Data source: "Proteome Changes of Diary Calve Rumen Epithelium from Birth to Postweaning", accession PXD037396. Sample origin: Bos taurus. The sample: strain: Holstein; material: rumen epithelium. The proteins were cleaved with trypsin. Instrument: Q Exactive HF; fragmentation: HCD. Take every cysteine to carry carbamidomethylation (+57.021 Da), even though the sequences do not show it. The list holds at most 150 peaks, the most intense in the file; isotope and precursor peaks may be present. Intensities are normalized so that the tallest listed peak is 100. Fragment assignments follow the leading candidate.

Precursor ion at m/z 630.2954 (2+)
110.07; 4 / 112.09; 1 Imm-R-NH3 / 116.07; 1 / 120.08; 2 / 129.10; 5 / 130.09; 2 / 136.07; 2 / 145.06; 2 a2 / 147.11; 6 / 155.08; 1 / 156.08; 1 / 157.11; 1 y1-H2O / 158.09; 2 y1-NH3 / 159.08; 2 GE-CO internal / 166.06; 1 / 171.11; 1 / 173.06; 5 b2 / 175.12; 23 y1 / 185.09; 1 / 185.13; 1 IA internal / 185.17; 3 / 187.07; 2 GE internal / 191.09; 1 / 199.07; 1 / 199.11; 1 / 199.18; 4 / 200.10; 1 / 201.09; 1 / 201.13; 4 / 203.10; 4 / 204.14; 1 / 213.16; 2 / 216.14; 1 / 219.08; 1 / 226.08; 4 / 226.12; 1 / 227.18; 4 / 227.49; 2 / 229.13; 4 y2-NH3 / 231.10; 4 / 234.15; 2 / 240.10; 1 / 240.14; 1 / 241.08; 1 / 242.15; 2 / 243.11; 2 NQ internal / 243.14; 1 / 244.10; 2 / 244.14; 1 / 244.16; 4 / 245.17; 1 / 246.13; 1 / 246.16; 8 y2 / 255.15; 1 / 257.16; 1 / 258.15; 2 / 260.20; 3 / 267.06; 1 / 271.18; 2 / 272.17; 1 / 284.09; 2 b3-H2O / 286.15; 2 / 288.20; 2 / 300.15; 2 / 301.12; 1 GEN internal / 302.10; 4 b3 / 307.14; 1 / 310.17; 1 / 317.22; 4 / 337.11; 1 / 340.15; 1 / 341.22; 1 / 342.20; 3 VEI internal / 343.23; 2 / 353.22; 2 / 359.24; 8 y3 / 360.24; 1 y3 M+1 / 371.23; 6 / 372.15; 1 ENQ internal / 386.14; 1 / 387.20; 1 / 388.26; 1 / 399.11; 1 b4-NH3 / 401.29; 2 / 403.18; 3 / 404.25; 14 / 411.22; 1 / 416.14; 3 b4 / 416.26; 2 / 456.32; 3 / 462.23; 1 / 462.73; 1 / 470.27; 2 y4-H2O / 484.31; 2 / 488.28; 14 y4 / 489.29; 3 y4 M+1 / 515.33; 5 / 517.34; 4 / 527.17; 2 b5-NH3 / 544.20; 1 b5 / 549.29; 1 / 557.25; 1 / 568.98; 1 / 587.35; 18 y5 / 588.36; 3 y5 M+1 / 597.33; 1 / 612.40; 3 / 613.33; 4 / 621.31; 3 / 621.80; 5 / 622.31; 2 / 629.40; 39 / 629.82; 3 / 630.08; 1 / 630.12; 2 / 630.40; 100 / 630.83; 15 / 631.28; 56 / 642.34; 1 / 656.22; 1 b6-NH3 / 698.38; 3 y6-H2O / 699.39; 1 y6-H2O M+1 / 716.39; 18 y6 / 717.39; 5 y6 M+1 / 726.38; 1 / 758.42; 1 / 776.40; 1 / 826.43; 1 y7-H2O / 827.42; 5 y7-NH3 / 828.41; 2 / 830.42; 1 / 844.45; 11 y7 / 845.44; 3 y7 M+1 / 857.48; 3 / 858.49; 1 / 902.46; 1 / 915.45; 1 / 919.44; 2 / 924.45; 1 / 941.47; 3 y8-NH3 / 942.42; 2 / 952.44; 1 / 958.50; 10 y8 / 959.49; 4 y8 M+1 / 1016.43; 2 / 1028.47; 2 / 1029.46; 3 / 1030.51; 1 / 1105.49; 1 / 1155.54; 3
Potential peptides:
#1 DGENQEVEIAR (99%)
Theoretical neutral mass: 1258.5790 Da | Mass error: -2.2 ppm | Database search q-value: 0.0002 | Protein: cAMP-dependent protein kinase type II-alpha regulatory subunit (PRKAR2A, P00515) | Residues: 316-326 | Organism: Bos taurus | Neutral mass: 1258.576 Da | Order taken from the database: D1-G2